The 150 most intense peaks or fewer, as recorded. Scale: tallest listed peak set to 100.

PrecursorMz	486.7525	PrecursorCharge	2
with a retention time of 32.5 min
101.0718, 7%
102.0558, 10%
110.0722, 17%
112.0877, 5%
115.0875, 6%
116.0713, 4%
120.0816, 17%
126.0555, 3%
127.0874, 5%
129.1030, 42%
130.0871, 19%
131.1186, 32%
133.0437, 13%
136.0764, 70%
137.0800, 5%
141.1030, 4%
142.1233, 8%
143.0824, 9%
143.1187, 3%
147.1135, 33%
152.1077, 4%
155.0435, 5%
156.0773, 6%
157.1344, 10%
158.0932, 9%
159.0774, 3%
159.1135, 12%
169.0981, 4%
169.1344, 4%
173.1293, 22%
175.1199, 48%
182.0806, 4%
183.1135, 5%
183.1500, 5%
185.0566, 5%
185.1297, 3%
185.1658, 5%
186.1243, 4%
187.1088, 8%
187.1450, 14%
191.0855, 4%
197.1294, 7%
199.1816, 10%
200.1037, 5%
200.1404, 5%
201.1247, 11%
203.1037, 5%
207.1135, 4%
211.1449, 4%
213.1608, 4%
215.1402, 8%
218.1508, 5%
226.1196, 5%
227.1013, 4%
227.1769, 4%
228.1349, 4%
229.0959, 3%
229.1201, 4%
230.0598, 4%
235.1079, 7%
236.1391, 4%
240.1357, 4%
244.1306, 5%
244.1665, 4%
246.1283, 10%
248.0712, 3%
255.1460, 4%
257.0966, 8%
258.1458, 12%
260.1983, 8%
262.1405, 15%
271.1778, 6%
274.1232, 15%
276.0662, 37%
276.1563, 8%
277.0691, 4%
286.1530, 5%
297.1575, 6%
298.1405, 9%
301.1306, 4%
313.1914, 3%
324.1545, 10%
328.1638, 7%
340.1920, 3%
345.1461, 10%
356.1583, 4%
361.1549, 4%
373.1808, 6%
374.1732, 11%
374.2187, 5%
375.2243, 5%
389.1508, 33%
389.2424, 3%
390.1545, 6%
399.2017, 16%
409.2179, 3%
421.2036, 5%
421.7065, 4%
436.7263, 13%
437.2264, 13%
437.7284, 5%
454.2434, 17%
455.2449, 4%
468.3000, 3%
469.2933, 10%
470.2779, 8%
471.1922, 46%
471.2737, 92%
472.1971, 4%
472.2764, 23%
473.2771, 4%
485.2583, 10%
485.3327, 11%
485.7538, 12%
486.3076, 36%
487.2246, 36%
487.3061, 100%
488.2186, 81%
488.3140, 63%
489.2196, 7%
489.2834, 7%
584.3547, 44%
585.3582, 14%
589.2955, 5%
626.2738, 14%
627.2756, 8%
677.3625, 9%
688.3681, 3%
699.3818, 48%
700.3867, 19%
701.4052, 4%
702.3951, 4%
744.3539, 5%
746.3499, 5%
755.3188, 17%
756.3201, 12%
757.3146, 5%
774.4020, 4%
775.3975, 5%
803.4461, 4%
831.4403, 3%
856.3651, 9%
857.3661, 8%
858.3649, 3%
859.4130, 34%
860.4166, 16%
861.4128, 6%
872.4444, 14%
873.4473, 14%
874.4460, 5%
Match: IC[+57.0215]DIPAQR [near certain]
Monoisotopic mass: 971.4859 Da; Matched intensity: 27%; Cleavages seen: 6 of 7; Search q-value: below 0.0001; Organism: Candida albicans; Precursor neutral mass: 971.490 Da; Order taken from the database: A6-Q7
Fragment ions: immonium Q = 101.0718; immonium R-NH3 = 112.0877; immonium C(cam) = 133.0437; y1-NH3+ = 158.0932; y1+ = 175.1199; y4++ = 236.1391; a2+ = 246.1283; b2+ = 274.1232; y2-NH3+ = 286.1530; int. PAQ = 297.1575; a3+ = 361.1549; y3+ = 374.2187; b3+ = 389.1508; b3+ 13C = 390.1545; y7-H2O++ = 421.2036; y7-H2O++ 13C = 421.7065; y4-NH3+ = 454.2434; y4-NH3+ 13C = 455.2449; y4+ = 471.2737; y4+ 13C = 472.2764; y4+ 13C2 = 473.2771; y5+ = 584.3547; y5+ 13C = 585.3582; y6+ = 699.3818; y6+ 13C = 700.3867; y7+ = 859.4130; y7+ 13C = 860.4166; y7+ 13C2 = 861.4128

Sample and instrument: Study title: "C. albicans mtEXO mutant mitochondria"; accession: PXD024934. In terms of species, the sample is from Candida albicans. Sample conditions: material: isolated mitochondria; extract: FASP trypsin digest. Proteins were proteolysed with trypsin. Precursors were fragmented using HCD; instrument: LTQ Orbitrap Elite.